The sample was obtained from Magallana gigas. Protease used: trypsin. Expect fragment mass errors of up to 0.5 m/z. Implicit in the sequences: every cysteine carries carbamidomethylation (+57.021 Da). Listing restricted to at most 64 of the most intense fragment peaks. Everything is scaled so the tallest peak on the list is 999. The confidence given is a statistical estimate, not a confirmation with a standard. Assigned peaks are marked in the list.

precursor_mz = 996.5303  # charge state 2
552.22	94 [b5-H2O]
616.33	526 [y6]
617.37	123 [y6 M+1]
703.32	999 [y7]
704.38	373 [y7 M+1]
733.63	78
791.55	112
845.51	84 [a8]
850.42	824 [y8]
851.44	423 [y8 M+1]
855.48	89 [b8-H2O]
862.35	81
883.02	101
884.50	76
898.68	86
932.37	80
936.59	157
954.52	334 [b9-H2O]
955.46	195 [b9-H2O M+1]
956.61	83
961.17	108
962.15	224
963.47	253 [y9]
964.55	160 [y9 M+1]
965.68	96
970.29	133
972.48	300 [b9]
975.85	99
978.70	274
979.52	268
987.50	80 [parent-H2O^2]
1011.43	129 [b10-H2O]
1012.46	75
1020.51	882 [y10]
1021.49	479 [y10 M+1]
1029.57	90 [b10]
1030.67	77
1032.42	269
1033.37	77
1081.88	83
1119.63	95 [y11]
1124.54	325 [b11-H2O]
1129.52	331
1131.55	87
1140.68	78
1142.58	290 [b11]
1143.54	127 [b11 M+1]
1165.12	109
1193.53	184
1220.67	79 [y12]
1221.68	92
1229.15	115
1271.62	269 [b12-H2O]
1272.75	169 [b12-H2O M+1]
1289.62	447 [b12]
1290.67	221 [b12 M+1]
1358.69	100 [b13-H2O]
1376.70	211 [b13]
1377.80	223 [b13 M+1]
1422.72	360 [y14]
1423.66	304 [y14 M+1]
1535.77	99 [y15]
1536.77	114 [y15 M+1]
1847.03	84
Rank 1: ETLLISDTVGLFSPSDVAK
Confidence in the match: very high, 99%
Mods: none | Elemental formula: C89H146N20O31 | Calculated mass: 1991.0463 Da | Precursor error: -0.1 ppm | Matched intensity: 73% | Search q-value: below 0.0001 | Protein match: 3-dehydrosphinganine reductase (S4SCP5) | Position in protein: 233-251 | Protein's organism: Magallana gigas | Measured neutral mass: 1991.046 Da | Order taken from the database: E1-L4, S6-D7, P14-K19